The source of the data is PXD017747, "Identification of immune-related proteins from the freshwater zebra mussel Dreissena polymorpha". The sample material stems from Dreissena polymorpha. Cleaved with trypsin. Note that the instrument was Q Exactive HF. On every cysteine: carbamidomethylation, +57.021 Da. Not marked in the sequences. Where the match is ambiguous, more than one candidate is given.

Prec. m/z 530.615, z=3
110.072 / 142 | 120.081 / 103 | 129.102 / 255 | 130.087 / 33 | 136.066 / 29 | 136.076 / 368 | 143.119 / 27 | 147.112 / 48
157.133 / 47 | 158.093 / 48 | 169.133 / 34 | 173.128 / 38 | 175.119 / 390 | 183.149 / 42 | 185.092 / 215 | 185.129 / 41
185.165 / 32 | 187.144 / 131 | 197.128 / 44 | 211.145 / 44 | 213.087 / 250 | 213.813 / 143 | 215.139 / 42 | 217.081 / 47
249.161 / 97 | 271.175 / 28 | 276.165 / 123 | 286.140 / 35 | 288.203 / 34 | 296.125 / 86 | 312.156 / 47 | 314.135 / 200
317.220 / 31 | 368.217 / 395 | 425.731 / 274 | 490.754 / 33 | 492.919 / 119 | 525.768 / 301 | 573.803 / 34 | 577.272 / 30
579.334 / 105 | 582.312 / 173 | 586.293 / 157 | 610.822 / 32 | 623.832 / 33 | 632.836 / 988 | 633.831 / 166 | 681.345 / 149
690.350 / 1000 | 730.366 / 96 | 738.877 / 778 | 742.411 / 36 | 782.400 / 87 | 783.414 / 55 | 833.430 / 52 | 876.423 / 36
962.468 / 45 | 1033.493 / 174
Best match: IPDTLAEDRYQLR [0.99]
PTMs: none
Calculated mass: 1588.8209 Da
Bonds covered: 9 of 12
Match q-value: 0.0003
Peak labels: 136.076 -> imm. Y, 157.133 -> internal LA-CO, 158.093 -> y_1-NH3, 175.119 -> y_1, 183.149 -> a_2, 185.092 -> internal PD-CO, 185.129 -> internal LA, 187.144 -> internal TL-CO, 197.128 -> internal TL-H2O, 211.145 -> b_2, 213.087 -> internal PD, 215.139 -> internal TL, 217.081 -> internal DT, 271.175 -> y_2-NH3, 288.203 -> y_2, 296.125 -> internal PDT-H2O, 314.135 -> internal PDT, 368.217 -> y_5++, 425.731 -> y_6++, 492.919 -> y_12+++, 525.768 -> y_8++, 573.803 -> y_9-NH3++, 582.312 -> y_9++, 623.832 -> y_10-H2O++, 632.836 -> y_10++, 681.345 -> y_11-H2O++, 690.350 -> y_11++, 730.366 -> y_12-NH3++, 738.877 -> y_12++, 833.430 -> y_6-NH3, 962.468 -> y_7-NH3